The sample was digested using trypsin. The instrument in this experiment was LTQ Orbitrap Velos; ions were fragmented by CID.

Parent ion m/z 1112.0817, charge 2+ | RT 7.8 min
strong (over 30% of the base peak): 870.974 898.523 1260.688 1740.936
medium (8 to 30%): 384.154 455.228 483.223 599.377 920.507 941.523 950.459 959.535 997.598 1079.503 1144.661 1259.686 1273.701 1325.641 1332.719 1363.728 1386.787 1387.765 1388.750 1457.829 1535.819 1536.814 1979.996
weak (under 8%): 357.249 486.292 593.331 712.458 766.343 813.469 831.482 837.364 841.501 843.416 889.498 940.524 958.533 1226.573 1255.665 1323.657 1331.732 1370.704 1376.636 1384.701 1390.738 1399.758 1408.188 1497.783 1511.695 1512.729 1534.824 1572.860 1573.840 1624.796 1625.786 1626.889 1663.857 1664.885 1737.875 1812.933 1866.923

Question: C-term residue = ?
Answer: Lysine (K).

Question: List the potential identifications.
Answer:
1. YGYVPADALEFVGEILEIPK [99%]

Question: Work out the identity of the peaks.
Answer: 1740.936: y16; 870.974: y16^2; 898.523: y8; 1144.661: y10; 1273.701: y11; 1325.641: b12; 384.154: b3; 483.223: b4; 1979.996: b18; 997.598: y9; 1079.503: b10; 455.228: a4; 1457.829: y13; 1386.787: y12; 920.507: y17^2; 950.459: b9; 599.377: y5; 486.292: y4; 1226.573: b11; 1866.923: b17; 1625.786: b15+i; 766.343: b7; 712.458: y6; 1572.860: y14; 841.501: y7; 1624.796: b15; 1737.875: b16; 357.249: y3; 1511.695: b14